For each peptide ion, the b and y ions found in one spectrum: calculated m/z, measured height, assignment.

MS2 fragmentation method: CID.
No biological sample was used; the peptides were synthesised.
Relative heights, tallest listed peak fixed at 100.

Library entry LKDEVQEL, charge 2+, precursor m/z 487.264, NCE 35
(242.186 29.00) b2
(243.632 74.02) b4^2+
(261.145 25.00) y2
(357.213 14.00) b3
(389.203 58.98) y3
(421.716 91.99) b7^2+
(430.722 13.00) y7^2+
(585.324 87.99) b5
(617.314 2.00) y5
(713.383 100.00) b6
(732.341 37.01) y6
(842.425 77.00) b7
(860.436 8.00) y7

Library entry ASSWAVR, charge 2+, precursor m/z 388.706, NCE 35
(159.076 33.33) b2
(175.119 60.01) y1
(246.108 6.67) b3
(274.187 30.00) y2
(309.672 79.98) y5^2+
(345.224 50.00) y3
(353.188 23.33) y6^2+
(432.188 13.33) b4
(503.225 10.00) b5
(531.304 53.32) y4
(602.293 10.00) b6
(618.336 100.00) y5
(705.368 3.33) y6

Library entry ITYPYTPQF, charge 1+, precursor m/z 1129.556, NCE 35
(391.198 38.99) y3
(475.255 3.00) b4
(492.245 12.00) y4
(739.366 56.01) b6
(752.361 100.00) y6
(836.419 2.00) b7
(915.425 66.02) y7
(964.477 14.00) b8
(1016.472 2.00) y8

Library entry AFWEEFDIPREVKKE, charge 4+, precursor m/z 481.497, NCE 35
(219.113 4.00) b2
(333.538 2.00) y8^3+
(420.903 1.00) y10^3+
(443.261 3.00) y7^2+
(463.917 4.00) y11^3+
(499.803 2.00) y8^2+
(557.317 5.00) y9^2+
(568.958 100.00) y13^3+
(617.981 3.00) y14^3+
(630.851 2.00) y10^2+
(695.372 4.00) y11^2+
(760.364 1.00) b12^2+

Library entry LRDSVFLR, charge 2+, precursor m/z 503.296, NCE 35
(175.119 35.94) y1
(236.629 4.69) b4^2+
(270.192 23.44) b2
(288.203 26.56) y2
(385.219 43.75) b3
(416.240 3.12) b7^2+
(435.271 20.31) y3
(446.754 23.44) y7^2+
(472.251 9.38) b4
(534.340 7.81) y4
(571.320 20.31) b5
(621.372 62.50) y5
(718.388 68.75) b6
(736.399 100.00) y6
(831.472 62.50) b7

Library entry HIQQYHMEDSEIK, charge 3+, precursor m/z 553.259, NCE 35
(251.150 13.00) b2
(260.197 22.00) y2
(379.209 2.00) b3
(389.239 1.00) y3
(404.198 25.00) b6^2+
(426.194 2.00) y7^2+
(469.719 15.00) b7^2+
(476.271 18.99) y4
(494.724 9.00) y8^2+
(507.267 7.00) b4
(534.240 15.00) b8^2+
(576.255 2.00) y9^2+
(591.753 47.00) b9^2+
(635.269 10.00) b10^2+
(640.285 3.00) y10^2+
(670.331 16.00) b5
(699.791 100.00) b11^2+
(704.314 18.99) y11^2+
(720.341 15.00) y6
(756.333 21.00) b12^2+
(760.856 36.01) y12^2+
(807.390 6.00) b6
(851.382 22.00) y7
(938.430 2.00) b7
(988.440 4.00) y8

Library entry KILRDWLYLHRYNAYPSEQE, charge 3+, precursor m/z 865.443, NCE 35
(276.119 2.00) y2
(589.246 23.00) y5
(601.358 2.00) b9^2+
(626.398 5.00) b5
(669.888 4.00) b10^2+
(697.310 2.00) y11^2+
(747.938 4.00) b11^2+
(752.310 7.00) y6
(753.852 3.00) y12^2+
(823.347 5.00) y7
(829.470 3.00) b12^2+
(835.384 1.00) y13^2+
(886.491 6.00) b13^2+
(922.010 17.00) b14^2+
(925.562 2.00) b7
(937.390 1.00) y8
(984.966 4.00) y15^2+
(1003.542 100.00) b15^2+
(1052.068 4.00) b16^2+
(1088.625 2.00) b8
(1095.584 4.00) b17^2+
(1100.453 1.00) y9
(1160.105 27.00) b18^2+
(1177.072 1.00) y18^2+
(1201.709 1.00) b9
(1224.135 18.99) b19^2+
(1233.614 2.00) y19^2+
(1256.554 2.00) y10